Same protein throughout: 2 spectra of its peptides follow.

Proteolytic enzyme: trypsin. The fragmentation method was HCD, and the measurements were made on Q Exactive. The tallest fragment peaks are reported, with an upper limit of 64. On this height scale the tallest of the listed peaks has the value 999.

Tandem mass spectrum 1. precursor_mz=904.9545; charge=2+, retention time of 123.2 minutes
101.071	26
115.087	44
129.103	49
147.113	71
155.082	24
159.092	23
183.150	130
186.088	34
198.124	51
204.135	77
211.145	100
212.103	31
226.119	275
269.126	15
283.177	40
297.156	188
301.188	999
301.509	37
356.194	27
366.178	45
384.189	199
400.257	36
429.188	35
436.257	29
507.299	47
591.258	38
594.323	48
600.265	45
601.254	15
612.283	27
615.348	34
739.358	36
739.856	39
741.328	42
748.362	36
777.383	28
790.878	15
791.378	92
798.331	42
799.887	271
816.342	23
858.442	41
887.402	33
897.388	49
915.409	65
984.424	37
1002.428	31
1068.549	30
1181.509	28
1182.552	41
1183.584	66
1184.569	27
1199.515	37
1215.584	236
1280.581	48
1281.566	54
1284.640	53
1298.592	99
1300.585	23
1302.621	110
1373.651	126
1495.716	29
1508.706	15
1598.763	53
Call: PLPQASPMEGWNTVPGK
Confidence in the match: confident, 99%
What each peak is:
101.071 immonium Q
129.103 y1-H2O
147.113 y1
155.082 internal PG
159.092 immonium W
183.150 a2
198.124 internal PQ-CO
204.135 y2
211.145 b2
226.119 internal PQ
283.177 y3-H2O
297.156 internal PQA
301.188 y3
384.189 internal PQAS
400.257 y4
436.257 b4
507.299 b5
594.323 b6
612.283 internal PQASPM
615.348 y6
790.878 y15-H2O++
791.378 y15-NH3++
799.887 y15++
858.442 y8
1215.584 y11
1302.621 y12
1373.651 y13
1508.706 b14
1598.763 y15

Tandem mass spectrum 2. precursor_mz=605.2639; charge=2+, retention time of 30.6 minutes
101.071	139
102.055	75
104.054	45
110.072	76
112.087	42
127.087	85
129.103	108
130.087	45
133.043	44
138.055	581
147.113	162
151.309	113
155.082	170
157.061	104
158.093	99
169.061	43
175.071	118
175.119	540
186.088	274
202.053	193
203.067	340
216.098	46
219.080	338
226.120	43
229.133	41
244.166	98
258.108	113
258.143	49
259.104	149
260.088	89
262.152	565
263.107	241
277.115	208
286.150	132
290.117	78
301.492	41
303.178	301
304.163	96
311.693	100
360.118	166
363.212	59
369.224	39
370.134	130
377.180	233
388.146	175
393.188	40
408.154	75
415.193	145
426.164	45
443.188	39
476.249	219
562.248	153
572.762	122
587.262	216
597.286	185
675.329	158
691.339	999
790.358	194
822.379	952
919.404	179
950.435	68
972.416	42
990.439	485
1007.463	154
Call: SN[Deamidated]GQMSQVDSR
Confidence in the match: confident, 98%
What each peak is:
101.071 immonium Q
104.054 immonium M
112.087 immonium R-NH3
158.093 y1-NH3
175.071 a2
175.119 y1
186.088 internal GQ
203.067 b2
216.098 internal SQ
219.080 internal MS
260.088 b3
262.152 y2
370.134 b4-H2O
377.180 y3
388.146 b4
476.249 y4
691.339 y6
822.379 y7
950.435 y8
990.439 y9-NH3
1007.463 y9

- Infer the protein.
  OTU domain-containing protein 4 (OTUD4, A0A8V0XSK6, Gallus gallus).

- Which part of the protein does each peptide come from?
  PLPQASPMEGWNTVPGK (337-353), SNGQMSQVDSR (762-772).

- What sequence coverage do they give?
  Of 1155 residues, they cover 28 (2%).